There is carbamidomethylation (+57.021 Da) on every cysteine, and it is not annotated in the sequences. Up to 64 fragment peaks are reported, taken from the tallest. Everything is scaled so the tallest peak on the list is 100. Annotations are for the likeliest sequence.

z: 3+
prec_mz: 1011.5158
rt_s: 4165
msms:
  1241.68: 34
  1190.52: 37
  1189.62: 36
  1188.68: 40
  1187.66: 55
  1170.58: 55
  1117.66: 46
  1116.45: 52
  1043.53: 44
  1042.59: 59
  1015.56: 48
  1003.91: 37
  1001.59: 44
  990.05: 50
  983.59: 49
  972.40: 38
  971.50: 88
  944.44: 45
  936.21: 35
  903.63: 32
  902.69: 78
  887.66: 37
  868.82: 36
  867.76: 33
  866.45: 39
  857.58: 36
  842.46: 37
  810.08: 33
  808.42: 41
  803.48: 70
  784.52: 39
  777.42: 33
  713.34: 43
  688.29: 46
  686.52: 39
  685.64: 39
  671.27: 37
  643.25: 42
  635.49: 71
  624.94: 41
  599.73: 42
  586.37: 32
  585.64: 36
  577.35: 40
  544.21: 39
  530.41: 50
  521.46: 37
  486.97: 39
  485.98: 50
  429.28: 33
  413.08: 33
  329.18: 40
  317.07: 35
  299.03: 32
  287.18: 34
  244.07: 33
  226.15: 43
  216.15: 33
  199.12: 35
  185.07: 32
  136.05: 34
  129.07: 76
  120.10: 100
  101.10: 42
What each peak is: {"y6": 688.29, "y7": 803.48, "y9": 1001.59, "y11": 1187.66, "b7": 713.34, "b8": 842.46, "b9": 971.50, "b10": 1042.59, "b11": 1170.58, "b12++": 635.49, "F immonium": 120.10, "b9 isotope": 972.40, "b10 isotope": 1043.53, "y11 isotope": 1188.68}
ID: FRTGPPGEEAQVTSQFIADVVDNSQVIK [0.99]
Mods: none
Share of listed intensity explained: 28%
Cleavages seen: 10 of 27
From protein: Exosome complex component RRP43 (Exosc8, Q9D753)
Protein positions: 93-120

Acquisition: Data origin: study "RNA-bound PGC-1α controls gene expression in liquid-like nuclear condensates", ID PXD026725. The analysed material came from Mus musculus. The protein sample was treated with trypsin for digestion. Fragment m/z values are accurate only to about 0.5.